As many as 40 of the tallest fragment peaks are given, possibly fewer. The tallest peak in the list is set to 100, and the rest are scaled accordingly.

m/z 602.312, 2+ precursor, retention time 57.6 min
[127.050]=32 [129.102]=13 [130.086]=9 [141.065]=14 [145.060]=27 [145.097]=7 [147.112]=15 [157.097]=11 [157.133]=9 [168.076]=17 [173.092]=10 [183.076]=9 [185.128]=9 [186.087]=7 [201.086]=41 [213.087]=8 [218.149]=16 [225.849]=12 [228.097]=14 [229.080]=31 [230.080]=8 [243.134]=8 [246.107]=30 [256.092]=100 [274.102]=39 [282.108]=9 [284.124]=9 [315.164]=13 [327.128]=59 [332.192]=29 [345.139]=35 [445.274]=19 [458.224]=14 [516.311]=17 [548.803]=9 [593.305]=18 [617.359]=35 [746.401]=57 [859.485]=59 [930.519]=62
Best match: (cam)-DTALETALNAK [more likely than not] or D(cam)TALETALNAK [less likely]
The peaks do not settle the modification site.
Precursor neutral mass: 1202.609 Da
Peak assignments for the leading candidate:
[127.050]=32 [?] [129.102]=13 [y1-H2O+] [130.086]=9 [y1-NH3+] [141.065]=14 [?] [145.060]=27 [a1+] [145.097]=7 [internal TA-CO] [147.112]=15 [y1+] [157.097]=11 [?] [157.133]=9 [internal AL-CO] [168.076]=17 [?] [173.092]=10 [internal TA] [183.076]=9 [?] [185.128]=9 [internal AL] [186.087]=7 [internal NA] [201.086]=41 [?] [213.087]=8 [?] [218.149]=16 [y2+] [225.849]=12 [?] [228.097]=14 [?] [229.080]=31 [?] [230.080]=8 [?] [243.134]=8 [internal LE] [246.107]=30 [a2+] [256.092]=100 [b2-H2O+] [274.102]=39 [b2+] [282.108]=9 [?] [284.124]=9 [?] [315.164]=13 [y3-NH3+] [327.128]=59 [b3-H2O+] [332.192]=29 [y3+] [345.139]=35 [b3+] [445.274]=19 [y4+] [458.224]=14 [b4+] [516.311]=17 [y5+] [548.803]=9 [?] [593.305]=18 [precursor-H2O++] [617.359]=35 [y6+] [746.401]=57 [y7+] [859.485]=59 [y8+] [930.519]=62 [y9+]

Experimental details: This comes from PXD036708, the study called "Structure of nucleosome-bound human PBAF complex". Sample source (organism): Homo sapiens. The digestion used trypsin. MS2 spectra: HCD, acquired on Q Exactive.